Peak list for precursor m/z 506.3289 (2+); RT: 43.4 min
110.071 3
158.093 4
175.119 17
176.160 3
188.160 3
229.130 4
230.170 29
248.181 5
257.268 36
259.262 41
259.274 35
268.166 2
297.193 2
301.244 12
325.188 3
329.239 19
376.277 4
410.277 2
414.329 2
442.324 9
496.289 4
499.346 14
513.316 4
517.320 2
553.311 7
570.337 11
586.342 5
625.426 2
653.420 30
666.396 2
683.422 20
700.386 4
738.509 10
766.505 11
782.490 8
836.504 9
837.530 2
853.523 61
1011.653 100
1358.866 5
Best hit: [+229.1629]-VIGPGLAR
Certainty: confident, 99%
PTMs: a TMT 6/10/11-plex tag on the N-terminus; Elemental formula: C43[13C]4H83N12[15N]O11; Explained intensity: 58%; Bonds covered: 6 of 7; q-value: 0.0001; Protein's organism: Bacillus subtilis; Stretches of unproven order: P4-G5
Assigned peaks: p at 1011.653, b5 at 653.420, intact tag at 230.170, y7 at 683.422, b1 at 329.239, y1 at 175.119, b3 at 499.346, a1 at 301.244, y6 at 570.337, b6 at 766.505, a6 at 738.509, b2 at 442.324, y6-17 at 553.311, y1-17 at 158.093, y5 at 513.316, y5-17 at 496.289, y2-17 at 229.130, int IGPG at 325.188, a5 at 625.426, int IGP at 268.166, y7-17 at 666.396, a2 at 414.329

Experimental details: The sample was sourced from Bacillus subtilis PY79. Sample details: strain: PY79; material: mature spores; extract: high pH reversed-phase peptide fraction; fraction: 6. The sample was digested using trypsin. Acquisition was done on Orbitrap Fusion.